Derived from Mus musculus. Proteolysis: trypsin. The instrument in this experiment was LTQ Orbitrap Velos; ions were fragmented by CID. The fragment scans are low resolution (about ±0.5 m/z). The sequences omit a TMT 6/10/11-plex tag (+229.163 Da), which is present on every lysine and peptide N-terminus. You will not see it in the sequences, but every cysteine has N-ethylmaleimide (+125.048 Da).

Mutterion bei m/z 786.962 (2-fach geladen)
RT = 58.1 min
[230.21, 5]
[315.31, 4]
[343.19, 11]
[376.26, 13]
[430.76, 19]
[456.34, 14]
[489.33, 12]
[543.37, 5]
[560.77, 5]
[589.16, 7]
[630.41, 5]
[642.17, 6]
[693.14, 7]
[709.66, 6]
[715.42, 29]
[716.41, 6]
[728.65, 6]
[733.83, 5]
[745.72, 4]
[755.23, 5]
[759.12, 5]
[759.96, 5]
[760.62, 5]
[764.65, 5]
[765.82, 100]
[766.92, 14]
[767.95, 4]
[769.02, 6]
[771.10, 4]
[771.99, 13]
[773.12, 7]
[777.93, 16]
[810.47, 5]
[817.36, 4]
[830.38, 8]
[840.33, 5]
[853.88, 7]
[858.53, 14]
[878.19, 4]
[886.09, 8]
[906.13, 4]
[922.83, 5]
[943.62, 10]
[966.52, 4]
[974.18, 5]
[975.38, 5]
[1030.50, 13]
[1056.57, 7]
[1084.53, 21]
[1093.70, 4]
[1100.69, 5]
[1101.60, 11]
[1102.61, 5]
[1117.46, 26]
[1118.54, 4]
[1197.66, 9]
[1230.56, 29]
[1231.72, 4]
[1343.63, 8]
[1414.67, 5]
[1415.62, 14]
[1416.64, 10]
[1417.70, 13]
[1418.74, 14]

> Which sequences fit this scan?
ILSSCPEIK
Certainty: 99%

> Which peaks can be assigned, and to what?
315.31 → a1
343.19 → b1
376.26 → y1
456.34 → b2
489.33 → y2
543.37 → b3
630.41 → b4
715.42 → y4
716.41 → y4 13C
777.93 → parent-H2O++
840.33 → b5-H2O
858.53 → b5
943.62 → y5
1030.50 → y6
1056.57 → a7
1084.53 → b7
1117.46 → y7
1118.54 → y7 13C
1197.66 → b8
1230.56 → y8
1231.72 → y8 13C

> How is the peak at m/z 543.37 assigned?
The signal at m/z 543.37 corresponds to b3, namely the first 3 residues (ILS), charge 1+.

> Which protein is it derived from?
Pyridoxal phosphate homeostasis protein (Plpbp, Q9Z2Y8), residues 82 to 90.